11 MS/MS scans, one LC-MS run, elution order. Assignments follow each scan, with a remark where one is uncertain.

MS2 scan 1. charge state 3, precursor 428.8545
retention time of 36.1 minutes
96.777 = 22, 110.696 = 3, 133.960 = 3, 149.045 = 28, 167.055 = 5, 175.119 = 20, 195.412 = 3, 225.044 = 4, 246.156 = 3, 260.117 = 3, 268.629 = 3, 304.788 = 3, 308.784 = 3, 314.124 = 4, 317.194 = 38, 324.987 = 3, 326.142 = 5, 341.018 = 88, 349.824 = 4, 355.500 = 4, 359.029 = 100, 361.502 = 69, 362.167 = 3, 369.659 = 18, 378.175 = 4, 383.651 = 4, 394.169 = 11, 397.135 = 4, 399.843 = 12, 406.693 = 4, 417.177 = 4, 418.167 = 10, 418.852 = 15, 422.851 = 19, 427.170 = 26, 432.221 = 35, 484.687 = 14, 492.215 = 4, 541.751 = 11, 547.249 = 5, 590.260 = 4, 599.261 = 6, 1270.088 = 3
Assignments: no assignments
Ranked matches: no confident match

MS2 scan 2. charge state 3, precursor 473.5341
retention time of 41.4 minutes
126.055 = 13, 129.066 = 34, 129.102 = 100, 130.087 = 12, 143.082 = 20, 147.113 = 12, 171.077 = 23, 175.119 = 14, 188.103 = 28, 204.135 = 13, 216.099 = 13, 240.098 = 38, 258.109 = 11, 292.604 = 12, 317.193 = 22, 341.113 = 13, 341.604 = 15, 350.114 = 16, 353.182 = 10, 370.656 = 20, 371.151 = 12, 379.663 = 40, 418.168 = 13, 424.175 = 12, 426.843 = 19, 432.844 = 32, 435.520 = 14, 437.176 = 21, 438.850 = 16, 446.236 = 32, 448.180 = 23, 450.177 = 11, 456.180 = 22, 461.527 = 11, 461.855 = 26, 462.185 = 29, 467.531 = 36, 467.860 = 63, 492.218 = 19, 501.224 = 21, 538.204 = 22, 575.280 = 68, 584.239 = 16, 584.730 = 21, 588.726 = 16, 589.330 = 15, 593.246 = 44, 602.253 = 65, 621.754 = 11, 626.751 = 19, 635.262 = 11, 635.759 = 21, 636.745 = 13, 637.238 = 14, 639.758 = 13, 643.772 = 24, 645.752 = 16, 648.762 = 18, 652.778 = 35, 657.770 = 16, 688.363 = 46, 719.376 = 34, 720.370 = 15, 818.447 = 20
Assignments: 147.113 (y1 +K), 204.135 (y2 +G), 589.330 (y6), 720.370 (y7 +M), 437.176 (y8(2+) +D(+37.95)), 501.224 (y9(2+) +K), 602.253 (y11(2+) +SD), 652.778 (y12(2+) +T), 435.520 (y12(3+)), 216.099 (b2 +NT), 350.114 (b6(2+)), 636.745 (b12(2+)), 129.102 (y1-18), 130.087 (y1-17), 492.218 (y9-18(2+)), 593.246 (y11-18(2+)), 643.772 (y12-18(2+)), 341.113 (b6-18(2+)), 341.604 (b6-17(2+)), 188.103 (a2), 467.531 (prec-18(3+)), 467.860 (prec-17(3+))
Ranked matches:
  NTSDKDMSGLQGK, carrying a calcium ion in place of two protons (+37.947 Da) at an undetermined site	90%
Protein's organism: Escherichia coli

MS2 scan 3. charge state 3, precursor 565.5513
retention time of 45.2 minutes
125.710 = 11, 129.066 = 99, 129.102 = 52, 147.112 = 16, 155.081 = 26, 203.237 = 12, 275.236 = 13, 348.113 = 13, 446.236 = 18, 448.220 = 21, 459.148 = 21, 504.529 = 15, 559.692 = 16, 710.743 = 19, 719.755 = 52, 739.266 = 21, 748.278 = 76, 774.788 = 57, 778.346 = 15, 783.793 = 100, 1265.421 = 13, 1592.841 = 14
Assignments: 147.112 (y1 +K), 446.236 (y4 +GQN), 778.346 (y7 +SNM), 719.755 (y12(2+)), 748.278 (y13(2+) +G), 783.793 (y14(2+) +A), 129.066 (b2 +GA), 129.102 (y1-18), 739.266 (y13-18(2+)), 774.788 (y14-18(2+))
Ranked matches:
  GAAGTQYDDSNMGQNK plus a calcium ion in place of two protons (+37.947 Da), site not determined	40%

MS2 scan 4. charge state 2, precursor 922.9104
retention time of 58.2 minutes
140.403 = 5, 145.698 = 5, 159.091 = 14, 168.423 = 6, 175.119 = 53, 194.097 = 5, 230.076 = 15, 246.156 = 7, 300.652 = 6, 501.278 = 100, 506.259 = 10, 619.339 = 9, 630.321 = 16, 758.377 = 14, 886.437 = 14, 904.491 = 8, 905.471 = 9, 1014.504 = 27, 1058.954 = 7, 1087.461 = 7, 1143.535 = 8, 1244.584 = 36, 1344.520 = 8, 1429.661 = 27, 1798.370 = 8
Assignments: 175.119 (y1 +R), 246.156 (y2 +A), 501.278 (y5 +PSA), 630.321 (y6 +E), 758.377 (y7 +Q), 886.437 (y8 +Q), 1014.504 (y9 +Q), 1143.535 (y10 +E), 1244.584 (y11 +T), 1429.661 (y13 +GQ), 230.076 (b2 +N(+0.98)N), 159.091 (imm. W)
Ranked matches:
  N(+0.98)NWGQTEQQQEPSAAR	60%
  NN(+0.98)WGQTEQQQEPSAAR	40%
The peaks do not settle the modification site.
Protein's organism: Escherichia coli

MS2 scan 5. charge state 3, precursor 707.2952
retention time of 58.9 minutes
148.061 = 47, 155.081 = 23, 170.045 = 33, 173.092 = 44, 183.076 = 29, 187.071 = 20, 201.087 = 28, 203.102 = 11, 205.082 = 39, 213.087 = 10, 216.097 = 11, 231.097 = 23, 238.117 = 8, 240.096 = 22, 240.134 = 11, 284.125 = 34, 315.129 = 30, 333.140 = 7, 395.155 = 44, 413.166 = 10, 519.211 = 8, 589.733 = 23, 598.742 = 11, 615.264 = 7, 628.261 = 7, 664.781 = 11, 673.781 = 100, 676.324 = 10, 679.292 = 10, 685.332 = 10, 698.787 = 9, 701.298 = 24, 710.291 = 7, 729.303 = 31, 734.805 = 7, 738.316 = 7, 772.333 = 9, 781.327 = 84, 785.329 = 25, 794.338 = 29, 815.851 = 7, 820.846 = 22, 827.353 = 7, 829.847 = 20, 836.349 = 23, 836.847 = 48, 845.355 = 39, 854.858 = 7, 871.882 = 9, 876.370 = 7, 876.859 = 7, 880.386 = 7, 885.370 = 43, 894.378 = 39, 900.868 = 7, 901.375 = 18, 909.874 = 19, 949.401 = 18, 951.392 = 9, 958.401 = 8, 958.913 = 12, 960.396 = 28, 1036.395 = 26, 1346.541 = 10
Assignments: 148.061 (y1 +E), 205.082 (y2 +G), 333.140 (y3 +Q), 701.298 (y7), 772.333 (y8 +A), 1036.395 (y10 +PE(+37.95)), 1346.541 (y14), 201.087 (b2 +EA), 187.071 (y2-18), 315.129 (y3-18), 183.076 (b2-18), 284.125 (b3-18), 413.166 (b4-18), 628.261 (b6-18), 173.092 (a2), 240.134 (int PAA)
Ranked matches:
  EATEQSQPAAAPEAPAAEQGE, carrying a calcium ion in place of two protons (+37.947 Da) at an undetermined site	35%

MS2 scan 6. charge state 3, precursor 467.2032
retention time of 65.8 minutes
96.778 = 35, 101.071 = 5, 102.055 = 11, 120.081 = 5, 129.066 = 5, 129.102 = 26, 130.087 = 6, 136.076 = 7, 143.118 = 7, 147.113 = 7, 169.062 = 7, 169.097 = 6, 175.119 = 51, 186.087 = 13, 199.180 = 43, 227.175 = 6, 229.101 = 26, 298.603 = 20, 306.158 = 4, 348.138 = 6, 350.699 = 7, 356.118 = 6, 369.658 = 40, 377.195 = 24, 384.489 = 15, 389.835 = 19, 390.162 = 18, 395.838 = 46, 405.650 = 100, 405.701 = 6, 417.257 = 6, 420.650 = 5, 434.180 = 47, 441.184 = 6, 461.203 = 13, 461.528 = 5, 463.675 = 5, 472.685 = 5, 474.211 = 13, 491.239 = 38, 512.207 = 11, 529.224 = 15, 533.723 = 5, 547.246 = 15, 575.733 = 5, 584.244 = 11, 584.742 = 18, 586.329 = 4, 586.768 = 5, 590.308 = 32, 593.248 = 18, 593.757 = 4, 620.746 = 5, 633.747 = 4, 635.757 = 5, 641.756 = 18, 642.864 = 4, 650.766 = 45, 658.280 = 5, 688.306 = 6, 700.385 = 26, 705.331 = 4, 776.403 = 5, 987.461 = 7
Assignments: 175.119 (y1 +R), 306.158 (y2 +M), 377.195 (y3 +A), 491.239 (y4 +N), 590.308 (y5 +V), 472.685 (y8(2+) +SND(+37.95)), 529.224 (y9(2+) +L), 593.248 (y10(2+) +Q), 395.838 (y10(3+)), 650.766 (y11(2+) +D), 434.180 (y11(3+)), 474.211 (y4-17), 420.650 (y7-17(2+)), 463.675 (y8-18(2+)), 584.244 (y10-18(2+)), 584.742 (y10-17(2+)), 641.756 (y11-18(2+)), 461.203 (prec-18(3+)), 461.528 (prec-17(3+)), 101.071 (imm. Q)
Ranked matches:
  VDQLSNDVNAMR with a calcium ion in place of two protons (+37.947 Da) (unlocalised)	90%
Protein's organism: Escherichia coli

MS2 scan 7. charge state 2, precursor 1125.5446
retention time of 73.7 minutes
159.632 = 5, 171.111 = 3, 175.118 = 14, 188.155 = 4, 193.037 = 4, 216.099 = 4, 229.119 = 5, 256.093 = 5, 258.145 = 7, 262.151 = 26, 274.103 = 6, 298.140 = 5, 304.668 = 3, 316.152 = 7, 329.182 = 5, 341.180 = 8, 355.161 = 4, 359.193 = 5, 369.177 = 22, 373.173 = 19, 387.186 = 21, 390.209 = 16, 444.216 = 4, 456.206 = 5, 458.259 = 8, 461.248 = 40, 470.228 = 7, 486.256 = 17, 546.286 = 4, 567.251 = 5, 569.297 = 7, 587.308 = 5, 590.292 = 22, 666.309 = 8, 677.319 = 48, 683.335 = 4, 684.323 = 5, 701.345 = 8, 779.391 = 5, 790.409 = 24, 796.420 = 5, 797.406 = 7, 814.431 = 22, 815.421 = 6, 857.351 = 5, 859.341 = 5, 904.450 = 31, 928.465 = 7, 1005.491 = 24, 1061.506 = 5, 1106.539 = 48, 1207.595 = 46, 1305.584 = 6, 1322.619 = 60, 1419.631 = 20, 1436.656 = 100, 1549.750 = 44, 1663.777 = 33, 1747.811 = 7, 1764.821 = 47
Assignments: 175.118 (y1 +R), 262.151 (y2 +S), 390.209 (y3 +Q), 461.248 (y4 +A), 590.292 (y5 +E), 677.319 (y6 +S), 790.409 (y7 +L), 904.450 (y8 +N), 1005.491 (y9 +T), 1106.539 (y10 +T), 1207.595 (y11 +T), 1322.619 (y12 +N(+0.98)), 1436.656 (y13 +N), 1549.750 (y14 +L), 1663.777 (y15 +N), 1764.821 (y16 +T), 229.119 (b2 +LD), 316.152 (b3 +S), 387.186 (b4 +A), 486.256 (b5 +V), 587.308 (b6 +T), 701.345 (b7 +N), 814.431 (b8 +L), 928.465 (b9 +N), 444.216 (y4-17), 1305.584 (y12-17), 1419.631 (y13-17), 1747.811 (y16-17), 298.140 (b3-18), 369.177 (b4-18), 569.297 (b6-18), 683.335 (b7-18), 684.323 (b7-17), 796.420 (b8-18), 797.406 (b8-17), 359.193 (a4), 458.259 (a5), 171.111 (int AV), 216.099 (int TN), 256.093 (int DSA-18), 258.145 (int SAV), 274.103 (int DSA), 329.182 (int TNL), 373.173 (int DSAV)
Ranked matches:
  LDSAVTNLNN(+0.98)TTTNLSEAQSR	99%
Explained intensity: 92%
Protein's organism: Escherichia coli
Order not shown by the fragments: L1-D2

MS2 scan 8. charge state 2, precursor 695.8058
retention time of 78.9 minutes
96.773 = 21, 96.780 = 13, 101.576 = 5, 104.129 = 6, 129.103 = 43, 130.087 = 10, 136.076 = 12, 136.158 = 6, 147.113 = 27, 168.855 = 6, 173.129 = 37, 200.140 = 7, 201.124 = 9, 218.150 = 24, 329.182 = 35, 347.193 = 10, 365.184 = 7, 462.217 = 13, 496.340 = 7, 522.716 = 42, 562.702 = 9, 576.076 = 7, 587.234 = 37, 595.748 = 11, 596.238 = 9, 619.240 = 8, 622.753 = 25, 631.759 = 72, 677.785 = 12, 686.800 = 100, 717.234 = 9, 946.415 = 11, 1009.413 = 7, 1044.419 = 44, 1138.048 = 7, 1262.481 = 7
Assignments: 147.113 (y1 +K), 218.150 (y2 +A), 347.193 (y3 +E), 462.217 (y4 +D), 595.748 (y10(2+)), 201.124 (b2 +SL), 717.234 (b6), 1044.419 (b9 +LVD), 129.103 (y1-18), 130.087 (y1-17), 200.140 (y2-18), 329.182 (y3-18), 1009.413 (y9-18), 587.234 (y10-17(2+)), 173.129 (a2), 686.800 (prec-18(2+)), 136.076 (imm. Y)
Ranked matches:
  SLYEADLVDEAK with a calcium ion in place of two protons (+37.947 Da); the site is not settled	90%
Protein's organism: Escherichia coli

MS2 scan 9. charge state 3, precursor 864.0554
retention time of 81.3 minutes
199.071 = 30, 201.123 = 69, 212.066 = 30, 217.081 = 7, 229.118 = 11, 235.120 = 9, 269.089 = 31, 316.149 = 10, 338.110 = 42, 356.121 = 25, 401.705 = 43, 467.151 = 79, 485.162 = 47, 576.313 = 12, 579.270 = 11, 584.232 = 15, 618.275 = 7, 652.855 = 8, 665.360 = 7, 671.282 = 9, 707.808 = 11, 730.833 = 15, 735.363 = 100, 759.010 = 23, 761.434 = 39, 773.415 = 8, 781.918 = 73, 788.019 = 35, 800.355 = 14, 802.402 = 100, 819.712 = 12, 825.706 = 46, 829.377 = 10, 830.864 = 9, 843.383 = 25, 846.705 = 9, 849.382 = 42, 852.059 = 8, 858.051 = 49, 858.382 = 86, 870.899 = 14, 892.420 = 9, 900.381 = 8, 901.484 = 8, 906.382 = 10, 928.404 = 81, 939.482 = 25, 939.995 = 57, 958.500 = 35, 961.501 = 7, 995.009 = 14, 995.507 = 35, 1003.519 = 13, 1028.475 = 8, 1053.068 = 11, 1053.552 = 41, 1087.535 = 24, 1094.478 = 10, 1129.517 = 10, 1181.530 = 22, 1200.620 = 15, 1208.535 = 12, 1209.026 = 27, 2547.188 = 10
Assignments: 579.270 (y5), 735.363 (y7 +GV), 830.864 (y17(2+)), 1094.478 (y22(2+)), 759.010 (y23(3+) +S), 1181.530 (y24(2+) +S), 788.019 (y24(3+)), 229.118 (b2 +DL), 316.149 (b3 +S), 618.275 (b6 +SNT), 1028.475 (y21-18(2+)), 1129.517 (y23-17(2+)), 800.355 (b8-17), 201.123 (a2), 858.051 (prec-18(3+)), 858.382 (prec-17(3+))
Ranked matches:
  DLSSNTQALTGTNTGGAIDGVSTTDR, carrying a calcium ion in place of two protons (+37.947 Da) at an undetermined site	40%

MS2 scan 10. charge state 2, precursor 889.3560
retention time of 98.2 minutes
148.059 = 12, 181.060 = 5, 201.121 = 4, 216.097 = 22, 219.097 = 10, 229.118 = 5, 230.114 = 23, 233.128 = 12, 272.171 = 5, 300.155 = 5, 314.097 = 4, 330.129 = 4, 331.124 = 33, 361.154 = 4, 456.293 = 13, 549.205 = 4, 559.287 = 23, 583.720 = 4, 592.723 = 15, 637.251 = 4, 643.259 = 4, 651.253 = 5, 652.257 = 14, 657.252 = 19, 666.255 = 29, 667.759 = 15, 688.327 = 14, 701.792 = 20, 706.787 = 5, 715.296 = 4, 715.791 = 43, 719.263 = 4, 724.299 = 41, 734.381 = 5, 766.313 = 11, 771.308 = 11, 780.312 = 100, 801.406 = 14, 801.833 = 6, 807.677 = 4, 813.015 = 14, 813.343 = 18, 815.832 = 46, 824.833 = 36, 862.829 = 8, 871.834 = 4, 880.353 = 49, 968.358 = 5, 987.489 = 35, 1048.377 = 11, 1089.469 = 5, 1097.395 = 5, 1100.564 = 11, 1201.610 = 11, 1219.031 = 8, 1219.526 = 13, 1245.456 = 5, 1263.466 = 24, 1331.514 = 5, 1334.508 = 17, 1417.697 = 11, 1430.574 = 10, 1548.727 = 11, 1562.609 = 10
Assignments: 148.059 (y1 +E), 219.097 (y2 +A), 1048.377 (y9), 1263.466 (y11 +SQ), 1334.508 (y12 +A), 1562.609 (y14 +DL), 216.097 (b2 +SQ), 331.124 (b3 +D), 968.358 (b9), 1097.395 (b10 +E), 1331.514 (b12 +SF), 1430.574 (b13 +V), 330.129 (y3-18), 1245.456 (y11-18), 314.097 (b3-17), 880.353 (prec-18(2+)), 300.155 (int DLA)
Ranked matches:
  SQDLASQAEESFVEAE with a calcium ion in place of two protons (+37.947 Da); the site is not settled	90%
Protein's organism: Escherichia coli

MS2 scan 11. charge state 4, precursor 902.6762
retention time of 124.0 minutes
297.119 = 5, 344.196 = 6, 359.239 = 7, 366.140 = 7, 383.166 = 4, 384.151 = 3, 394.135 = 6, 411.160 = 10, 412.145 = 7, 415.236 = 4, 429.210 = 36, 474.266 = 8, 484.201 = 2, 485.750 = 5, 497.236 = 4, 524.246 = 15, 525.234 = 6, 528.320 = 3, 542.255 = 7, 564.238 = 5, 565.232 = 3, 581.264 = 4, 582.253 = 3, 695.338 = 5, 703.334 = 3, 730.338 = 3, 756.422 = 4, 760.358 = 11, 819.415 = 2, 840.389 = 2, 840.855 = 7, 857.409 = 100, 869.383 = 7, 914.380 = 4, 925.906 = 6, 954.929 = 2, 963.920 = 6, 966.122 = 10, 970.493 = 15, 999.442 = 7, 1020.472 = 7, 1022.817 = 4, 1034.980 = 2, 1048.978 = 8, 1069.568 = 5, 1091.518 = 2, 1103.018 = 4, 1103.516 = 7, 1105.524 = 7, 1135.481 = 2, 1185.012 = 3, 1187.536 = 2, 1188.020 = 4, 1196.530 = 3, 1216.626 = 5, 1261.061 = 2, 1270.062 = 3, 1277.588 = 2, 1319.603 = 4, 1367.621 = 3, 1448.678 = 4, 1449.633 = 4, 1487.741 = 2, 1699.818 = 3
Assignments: 359.239 (y3 +AIR), 474.266 (y4 +D), 703.334 (y6 +ND), 760.358 (y7 +G), 857.409 (y8 +P), 429.210 (y8(2+)), 970.493 (y9 +I), 485.750 (y9(2+)), 1069.568 (y10 +V), 1216.626 (y11 +F), 1487.741 (y14 +GVD), 1699.818 (y16 +PD), 1135.481 (y21(2+)), 1185.012 (y22(2+) +V), 1448.678 (y27(2+)), 542.255 (b5), 840.389 (y8-17), 297.119 (b3-18), 411.160 (b4-18), 412.145 (b4-17), 524.246 (b5-18), 525.234 (b5-17), 581.264 (b6-18), 582.253 (b6-17), 695.338 (b7-17), 344.196 (int PVF), 384.151 (int PGND), 415.236 (int PVFA), 484.201 (int PDGVD), 528.320 (int PVFAI)
Ranked matches:
  EANNLGIPVFAIVDTNSDPDGVDFVIPGNDDAIR + a calcium ion in place of two protons (+37.947 Da) (site open)	40%

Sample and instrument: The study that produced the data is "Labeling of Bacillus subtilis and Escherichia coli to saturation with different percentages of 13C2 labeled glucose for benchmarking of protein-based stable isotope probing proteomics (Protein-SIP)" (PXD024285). The study covers Escherichia coli and Bacillus subtilis subsp. subtilis 6051-HGW. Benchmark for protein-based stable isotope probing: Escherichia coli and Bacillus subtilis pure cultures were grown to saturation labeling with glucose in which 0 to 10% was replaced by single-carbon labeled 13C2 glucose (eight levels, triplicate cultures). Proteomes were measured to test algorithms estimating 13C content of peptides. Experimental condition: strain: K12; material: cells; medium: M9 minimal medium with glucose; treatment: glucose-2-13C labeling; dose: 0% 13C2 glucose (natural abundance). The peptides result from digestion with trypsin. Data were collected with HCD fragmentation on Q Exactive Plus.